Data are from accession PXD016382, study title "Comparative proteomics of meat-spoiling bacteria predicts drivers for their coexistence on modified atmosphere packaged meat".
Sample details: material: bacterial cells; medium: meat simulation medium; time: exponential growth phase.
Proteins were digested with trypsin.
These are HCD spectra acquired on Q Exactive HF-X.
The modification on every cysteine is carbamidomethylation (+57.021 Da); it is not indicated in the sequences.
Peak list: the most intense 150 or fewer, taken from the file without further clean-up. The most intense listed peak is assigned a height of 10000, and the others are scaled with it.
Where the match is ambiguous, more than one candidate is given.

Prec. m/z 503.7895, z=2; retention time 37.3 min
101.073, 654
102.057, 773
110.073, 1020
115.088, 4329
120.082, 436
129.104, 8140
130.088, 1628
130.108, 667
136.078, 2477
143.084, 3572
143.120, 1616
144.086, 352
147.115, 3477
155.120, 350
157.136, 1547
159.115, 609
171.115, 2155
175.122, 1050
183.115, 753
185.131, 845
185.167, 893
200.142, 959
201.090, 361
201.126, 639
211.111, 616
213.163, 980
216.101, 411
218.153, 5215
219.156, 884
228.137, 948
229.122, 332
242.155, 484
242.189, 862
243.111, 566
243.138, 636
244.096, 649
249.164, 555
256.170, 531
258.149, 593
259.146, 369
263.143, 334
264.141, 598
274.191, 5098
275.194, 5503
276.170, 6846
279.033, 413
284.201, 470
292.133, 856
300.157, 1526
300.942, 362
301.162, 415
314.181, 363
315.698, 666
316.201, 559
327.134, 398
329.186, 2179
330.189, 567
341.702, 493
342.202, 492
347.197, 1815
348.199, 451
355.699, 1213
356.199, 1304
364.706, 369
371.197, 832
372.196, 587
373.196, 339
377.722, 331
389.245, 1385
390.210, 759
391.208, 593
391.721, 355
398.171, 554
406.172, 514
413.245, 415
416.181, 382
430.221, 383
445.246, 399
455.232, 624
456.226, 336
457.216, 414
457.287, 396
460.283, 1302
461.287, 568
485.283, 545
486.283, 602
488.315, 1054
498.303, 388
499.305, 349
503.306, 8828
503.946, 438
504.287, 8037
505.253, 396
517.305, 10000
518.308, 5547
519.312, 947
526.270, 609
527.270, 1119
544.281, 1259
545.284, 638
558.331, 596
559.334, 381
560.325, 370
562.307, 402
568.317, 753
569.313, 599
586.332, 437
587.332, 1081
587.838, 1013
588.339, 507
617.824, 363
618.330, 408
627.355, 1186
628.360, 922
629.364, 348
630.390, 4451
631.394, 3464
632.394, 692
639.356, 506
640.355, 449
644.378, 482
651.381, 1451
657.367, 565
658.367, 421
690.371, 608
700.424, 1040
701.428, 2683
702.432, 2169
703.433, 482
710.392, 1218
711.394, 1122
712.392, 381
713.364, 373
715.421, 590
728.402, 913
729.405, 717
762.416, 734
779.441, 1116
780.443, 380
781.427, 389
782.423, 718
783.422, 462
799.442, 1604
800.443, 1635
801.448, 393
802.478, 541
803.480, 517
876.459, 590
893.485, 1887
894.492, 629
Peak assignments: 147.115 y(1)+ +K, 389.245 y(3)+ +LE, 488.315 y(4)+ +V, 651.381 y(5)+ +Y, 779.441 y(6)+ +Q, 893.485 y(7)+ +N, 228.137 b(2)+ +IN, 356.199 b(3)+ +Q, 618.330 b(5)+ +YV, 129.104 y(1)-H2O+, 130.088 y(1)-NH3+, 258.149 y(2)-H2O+, 762.416 y(6)-NH3+, 876.459 y(7)-NH3+, 211.111 b(2)-NH3+, 200.142 a(2)+, 101.073 immonium Q, 102.057 immonium E, 136.078 immonium Y, 130.108 y(1)-H2O+ isotope, 780.443 y(6)+ isotope, 894.492 y(7)+ isotope
Interpretation: INQYVLEK
How sure: 0.99
Formula: C46H75N11O14
Precursor error: +14.8 ppm
Taxon: Carnobacterium maltaromaticum
Measured neutral mass: 1005.564 Da